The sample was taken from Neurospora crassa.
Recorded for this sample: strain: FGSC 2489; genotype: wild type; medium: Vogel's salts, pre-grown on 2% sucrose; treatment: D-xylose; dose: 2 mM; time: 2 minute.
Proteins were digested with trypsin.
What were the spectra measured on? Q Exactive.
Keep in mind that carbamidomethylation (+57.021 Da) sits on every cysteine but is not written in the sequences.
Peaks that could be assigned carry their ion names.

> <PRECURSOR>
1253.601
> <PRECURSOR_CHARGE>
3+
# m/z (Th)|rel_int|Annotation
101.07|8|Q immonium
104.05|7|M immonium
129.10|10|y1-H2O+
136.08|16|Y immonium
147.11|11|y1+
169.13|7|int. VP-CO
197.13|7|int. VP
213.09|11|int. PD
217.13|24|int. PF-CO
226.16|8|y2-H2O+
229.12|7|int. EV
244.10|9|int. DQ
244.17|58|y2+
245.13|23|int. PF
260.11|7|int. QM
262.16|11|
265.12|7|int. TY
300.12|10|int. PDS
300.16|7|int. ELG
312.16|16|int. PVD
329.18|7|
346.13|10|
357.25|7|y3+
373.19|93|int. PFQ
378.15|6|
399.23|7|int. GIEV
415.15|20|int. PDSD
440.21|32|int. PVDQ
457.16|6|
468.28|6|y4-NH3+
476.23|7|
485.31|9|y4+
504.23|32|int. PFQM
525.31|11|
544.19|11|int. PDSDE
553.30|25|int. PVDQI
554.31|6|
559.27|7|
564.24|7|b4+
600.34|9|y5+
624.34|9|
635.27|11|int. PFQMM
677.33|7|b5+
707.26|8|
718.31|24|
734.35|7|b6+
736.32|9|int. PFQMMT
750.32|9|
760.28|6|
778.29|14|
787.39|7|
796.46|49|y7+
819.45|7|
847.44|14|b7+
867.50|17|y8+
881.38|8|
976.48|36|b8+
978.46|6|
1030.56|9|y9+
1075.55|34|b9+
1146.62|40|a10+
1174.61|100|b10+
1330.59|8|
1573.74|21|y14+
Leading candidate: YRDELGIEVVPFQMMTYLPDSDEYAPVDQIPK - high
Formula: C170H256N38O54S2
Theoretical neutral mass: 3757.7896 Da
Matched intensity: 83%
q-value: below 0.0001
Species: Neurospora crassa
Precursor neutral mass: 3757.781 Da
Order taken from the database: Y1-E4, P11-L18, P19-E23, P26-V27